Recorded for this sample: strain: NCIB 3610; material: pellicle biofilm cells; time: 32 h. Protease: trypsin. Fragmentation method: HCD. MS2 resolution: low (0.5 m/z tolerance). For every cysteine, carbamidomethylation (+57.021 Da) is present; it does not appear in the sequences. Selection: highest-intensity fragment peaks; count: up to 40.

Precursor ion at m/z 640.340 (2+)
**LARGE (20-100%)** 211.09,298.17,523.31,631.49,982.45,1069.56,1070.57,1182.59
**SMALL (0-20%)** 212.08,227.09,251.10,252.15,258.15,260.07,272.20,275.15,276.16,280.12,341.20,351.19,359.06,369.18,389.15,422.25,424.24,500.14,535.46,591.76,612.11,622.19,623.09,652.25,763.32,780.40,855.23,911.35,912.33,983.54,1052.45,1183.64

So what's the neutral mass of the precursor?
It comes to 1278.665 Da, via (m/z − 1.00728) × 2.

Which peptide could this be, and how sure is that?
  PLSAMQETFKK 99%

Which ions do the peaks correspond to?
ion	m/z
b2	211.09
y2-NH3	258.15
y2	275.15
b3-H2O	280.12
b3	298.17
a4	341.20
b4-H2O	351.19
b4	369.18
y3	422.25
b5	500.14
y4	523.31
y9(2+)	535.46
y10(2+)	591.76
prec-H2O(2+)	631.49
y5	652.25
y6-NH3	763.32
y6	780.40
y7	911.35
y7 M+1	912.33
y8	982.45
y8 M+1	983.54
y9-NH3	1052.45
y9	1069.56
y9 M+1	1070.57
y10	1182.59
y10 M+1	1183.64

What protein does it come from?
Aconitate hydratase A (citB, P09339), residues 393 to 403.